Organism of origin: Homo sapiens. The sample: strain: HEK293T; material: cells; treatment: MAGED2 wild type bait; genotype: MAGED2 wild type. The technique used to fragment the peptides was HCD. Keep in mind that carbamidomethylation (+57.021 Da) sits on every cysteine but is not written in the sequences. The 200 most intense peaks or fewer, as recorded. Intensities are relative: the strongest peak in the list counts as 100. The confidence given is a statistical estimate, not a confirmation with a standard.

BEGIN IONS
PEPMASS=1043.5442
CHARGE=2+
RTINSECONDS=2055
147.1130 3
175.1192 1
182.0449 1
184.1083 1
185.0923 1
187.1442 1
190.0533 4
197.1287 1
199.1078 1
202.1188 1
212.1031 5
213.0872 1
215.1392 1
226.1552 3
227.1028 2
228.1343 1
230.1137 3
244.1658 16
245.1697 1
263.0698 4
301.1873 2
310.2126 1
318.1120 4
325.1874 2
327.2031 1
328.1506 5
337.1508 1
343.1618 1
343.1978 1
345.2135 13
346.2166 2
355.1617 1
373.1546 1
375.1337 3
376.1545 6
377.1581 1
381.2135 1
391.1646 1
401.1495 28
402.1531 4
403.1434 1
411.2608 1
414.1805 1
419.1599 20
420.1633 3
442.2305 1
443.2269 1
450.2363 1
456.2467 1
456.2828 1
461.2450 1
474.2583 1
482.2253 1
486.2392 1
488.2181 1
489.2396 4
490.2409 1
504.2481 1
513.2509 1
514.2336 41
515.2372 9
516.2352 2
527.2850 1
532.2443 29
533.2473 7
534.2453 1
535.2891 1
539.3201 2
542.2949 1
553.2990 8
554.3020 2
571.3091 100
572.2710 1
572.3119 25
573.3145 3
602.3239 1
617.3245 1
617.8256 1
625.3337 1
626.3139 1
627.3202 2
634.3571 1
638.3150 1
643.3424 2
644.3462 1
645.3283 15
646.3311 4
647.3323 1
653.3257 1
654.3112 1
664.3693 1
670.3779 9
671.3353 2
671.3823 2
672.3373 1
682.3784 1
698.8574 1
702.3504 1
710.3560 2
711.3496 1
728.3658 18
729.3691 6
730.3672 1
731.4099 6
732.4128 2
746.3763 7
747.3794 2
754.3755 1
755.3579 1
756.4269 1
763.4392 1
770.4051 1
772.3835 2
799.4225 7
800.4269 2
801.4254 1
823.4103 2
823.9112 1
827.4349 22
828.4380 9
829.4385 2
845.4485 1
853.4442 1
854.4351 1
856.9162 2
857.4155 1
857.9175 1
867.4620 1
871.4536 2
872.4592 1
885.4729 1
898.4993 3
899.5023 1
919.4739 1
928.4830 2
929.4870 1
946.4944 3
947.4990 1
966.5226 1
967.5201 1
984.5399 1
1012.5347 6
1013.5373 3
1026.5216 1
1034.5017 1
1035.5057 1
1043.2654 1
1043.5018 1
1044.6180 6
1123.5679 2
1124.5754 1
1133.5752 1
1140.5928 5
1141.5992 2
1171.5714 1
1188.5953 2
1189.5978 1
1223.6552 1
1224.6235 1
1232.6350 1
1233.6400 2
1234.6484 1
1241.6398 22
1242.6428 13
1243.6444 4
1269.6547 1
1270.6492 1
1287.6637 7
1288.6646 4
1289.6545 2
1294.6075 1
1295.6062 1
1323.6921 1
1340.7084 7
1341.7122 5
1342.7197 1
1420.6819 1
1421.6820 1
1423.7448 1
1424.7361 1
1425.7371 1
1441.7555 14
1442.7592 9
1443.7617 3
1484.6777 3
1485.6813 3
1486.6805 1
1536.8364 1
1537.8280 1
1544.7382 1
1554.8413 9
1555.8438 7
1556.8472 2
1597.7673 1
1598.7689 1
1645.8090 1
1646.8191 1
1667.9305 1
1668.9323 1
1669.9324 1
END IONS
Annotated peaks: y1 147.11 | y2 244.17 | y3 345.21 | y4 474.26 | y5 571.31 | y6 670.38 | y7 799.42 | y9 1012.53 | y10 1140.59 | y11 1241.64 | y12 1340.71 | y13 1441.76 | y14 1554.84 | y15 1667.93 | b1 190.05 | b2 318.11 | b3 419.16 | b4 532.24 | b5 645.33 | b6 746.38 | b7 845.45 | b8 946.49 | b10 1188.60 | b11 1287.66 | y2-H2O 226.16 | y3-H2O 327.20 | y4-H2O 456.25 | y5-H2O 553.30 | y10-NH3 1123.57 | y11-NH3 1224.62 | y12-NH3 1323.69 | y13-H2O 1423.74 | y13-NH3 1424.74 | y14-H2O 1536.84 | b3-CH4SO 355.16 | b3-H2O 401.15 | b4-H2O 514.23 | b5-H2O 627.32 | b6-CH4SO 682.38 | b6-H2O 728.37 | b7-H2O 827.43 | b8-H2O 928.48 | b10-NH3 1171.57 | b11-H2O 1269.65 | a3 391.16 | a4 504.25 | internal TL-CO 187.14 | internal VP 197.13 | internal TP 199.11 | internal QT-CO 202.12 | internal QT-H2O 212.10 | internal TL 215.14 | internal PE 227.10 | internal QT 230.11 | internal QTL-H2O 325.19 | internal PET 328.15 | internal NVE 343.16 | internal QTL 343.20 | internal NVEV 442.23 | internal VTQN 443.23 | internal QTLL 456.28 | y2 isotope 245.17 | y3 isotope 346.22 | b3-H2O isotope 402.15 | b3 isotope 420.16 | b4-H2O isotope 515.24 | b4 isotope 533.25 | y5-H2O isotope 554.30 | y5 isotope 572.31 | y5 2nd isotope 573.31 | b5 isotope 646.33 | b5 2nd isotope 647.33 | y6 isotope 671.38 | b6-H2O isotope 729.37 | b6-H2O 2nd isotope 730.37 | b6 isotope 747.38 | y7 isotope 800.43 | y7 2nd isotope 801.43 | b7-H2O isotope 828.44 | b7-H2O 2nd isotope 829.44 | b8-H2O isotope 929.49 | b8 isotope 947.50 | y9 isotope 1013.54 | y10-NH3 isotope 1124.58 | y10 isotope 1141.60 | b10 isotope 1189.60 | y11 isotope 1242.64 | y11 2nd isotope 1243.64 | b11-H2O isotope 1270.65 | b11 isotope 1288.66 | y12 isotope 1341.71 | y12 2nd isotope 1342.72 | y13-NH3 isotope 1425.74 | y13 isotope 1442.76 | y13 2nd isotope 1443.76 | y14-H2O isotope 1537.83 | y14 isotope 1555.84 | y14 2nd isotope 1556.85 | y15 isotope 1668.93 | y15 2nd isotope 1669.93
Plausible peptides:
  [Acetyl]-M[Oxidation]QTLLTVTQNVEVPETPK [99%]
Calculated mass: 2085.0664 Da
Mass error: +3.6 ppm
Matched intensity: 82%
Bond coverage: 17 of 17
Protein: Melanoma-associated antigen D2 (MAGED2, Q9UNF1)
Location: 27-44
Species: Homo sapiens